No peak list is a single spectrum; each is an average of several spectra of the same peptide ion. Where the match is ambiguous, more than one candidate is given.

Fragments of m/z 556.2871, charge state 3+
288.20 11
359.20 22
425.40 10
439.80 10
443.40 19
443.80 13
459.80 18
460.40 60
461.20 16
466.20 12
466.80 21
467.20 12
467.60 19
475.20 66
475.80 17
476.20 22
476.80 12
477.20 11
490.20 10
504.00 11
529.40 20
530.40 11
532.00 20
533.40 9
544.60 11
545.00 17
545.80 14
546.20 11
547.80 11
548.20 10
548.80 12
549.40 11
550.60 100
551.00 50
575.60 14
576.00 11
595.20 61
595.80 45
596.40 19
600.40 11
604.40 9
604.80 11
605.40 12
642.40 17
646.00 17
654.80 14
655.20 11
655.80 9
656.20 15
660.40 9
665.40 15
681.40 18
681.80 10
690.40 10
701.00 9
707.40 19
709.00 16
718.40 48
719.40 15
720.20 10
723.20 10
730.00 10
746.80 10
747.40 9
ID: YSPQEIAM(ox)ATVTALR (high, 99%)
Chemical formula: C72H119N19O24S
Monoisotopic mass: 1665.8396 Da
Backbone bonds with an ion: 8 of 14
Peak labels: y2 = 288.20, y3 = 359.20, y4 = 460.40, y8²⁺ = 439.80, y9²⁺ = 475.20, y10²⁺ = 532.00, y13²⁺ = 709.00, b6 = 718.40, b11²⁺ = 604.40, b12²⁺ = 654.80, b14²⁺ = 746.80, b11-H2O²⁺ = 595.20, y6 or y12²⁺ = 660.40, b13²⁺ or a6 = 690.40, precursor-H2O³⁺ = 550.60, y4 13C = 461.20, b6 13C = 719.40

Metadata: Material from Danio rerio was analysed. These are CID spectra. Low-resolution MS/MS; allow 0.5 m/z on fragment masses.